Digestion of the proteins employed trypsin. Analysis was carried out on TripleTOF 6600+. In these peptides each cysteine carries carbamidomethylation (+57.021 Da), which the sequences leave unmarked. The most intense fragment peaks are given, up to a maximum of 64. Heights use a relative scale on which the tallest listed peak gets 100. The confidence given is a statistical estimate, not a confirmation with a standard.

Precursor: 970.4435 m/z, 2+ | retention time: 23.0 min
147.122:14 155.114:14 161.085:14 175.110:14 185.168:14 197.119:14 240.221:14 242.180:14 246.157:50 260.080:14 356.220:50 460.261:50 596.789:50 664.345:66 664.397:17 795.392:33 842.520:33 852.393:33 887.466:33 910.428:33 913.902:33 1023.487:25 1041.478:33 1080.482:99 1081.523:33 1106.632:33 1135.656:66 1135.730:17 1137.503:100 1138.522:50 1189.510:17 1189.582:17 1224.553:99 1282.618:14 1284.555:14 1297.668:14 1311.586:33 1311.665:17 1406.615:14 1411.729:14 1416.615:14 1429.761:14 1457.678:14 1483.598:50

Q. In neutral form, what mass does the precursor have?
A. It is 1938.872 Da, since (m/z − 1.00728) × 2 gives that value.

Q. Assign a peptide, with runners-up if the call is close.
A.
- ELLTDGSSGGGGGGMGFDVAR 99%

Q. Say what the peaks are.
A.
y2: 246.157
y4: 460.261
y6: 664.345
y7: 795.392
y8: 852.393
y11: 1023.487
y12: 1080.482
y13: 1137.503
y14: 1224.553
y15: 1311.586
y17: 1483.598
b3: 356.220

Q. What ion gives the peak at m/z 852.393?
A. m/z: 852.393 | Ion: y8 | Description: the last 8 residues (GMGFDVAR), charge 1+

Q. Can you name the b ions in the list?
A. b3.

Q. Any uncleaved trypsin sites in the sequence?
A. No missed cleavages.